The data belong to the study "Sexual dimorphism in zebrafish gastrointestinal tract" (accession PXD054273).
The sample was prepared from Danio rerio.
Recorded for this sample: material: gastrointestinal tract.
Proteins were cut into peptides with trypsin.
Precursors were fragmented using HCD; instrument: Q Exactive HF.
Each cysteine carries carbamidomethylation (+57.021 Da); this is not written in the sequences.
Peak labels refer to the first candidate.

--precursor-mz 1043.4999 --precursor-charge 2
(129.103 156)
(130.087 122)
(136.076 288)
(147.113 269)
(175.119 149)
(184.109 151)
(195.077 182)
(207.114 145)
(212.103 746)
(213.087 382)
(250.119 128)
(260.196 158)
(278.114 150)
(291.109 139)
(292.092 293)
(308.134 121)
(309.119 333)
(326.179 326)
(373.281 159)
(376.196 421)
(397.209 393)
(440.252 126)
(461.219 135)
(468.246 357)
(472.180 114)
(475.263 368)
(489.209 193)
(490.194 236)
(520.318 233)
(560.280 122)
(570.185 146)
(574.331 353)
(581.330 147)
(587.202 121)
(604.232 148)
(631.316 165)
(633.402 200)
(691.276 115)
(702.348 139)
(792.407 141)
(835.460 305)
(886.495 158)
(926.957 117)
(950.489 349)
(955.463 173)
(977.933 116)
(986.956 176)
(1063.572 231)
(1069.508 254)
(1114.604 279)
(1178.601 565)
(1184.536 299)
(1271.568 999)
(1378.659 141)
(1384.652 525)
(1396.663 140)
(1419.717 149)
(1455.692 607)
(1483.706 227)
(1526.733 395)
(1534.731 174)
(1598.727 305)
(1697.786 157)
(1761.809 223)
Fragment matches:
imm(Y): 136.076
y1: 175.119
a2: 207.114
y3: 376.196
PDLA internal: 397.209
PDLAA internal: 468.246
y4: 475.263
y5: 574.331
PDLAAL internal: 581.330
b6: 631.316
b7: 702.348
y6: 792.407
y7: 955.463
y8: 1069.508
y9: 1184.536
y10: 1271.568
y11: 1384.652
y12: 1455.692
y13: 1526.733
Best hit: AYPDLAALSDNYW(diox)VVSNR, 0.90
Modified residues: dioxidation on W13; Theoretical neutral mass: 2084.9803 Da; Mass error: +2.4 ppm; Species: Danio rerio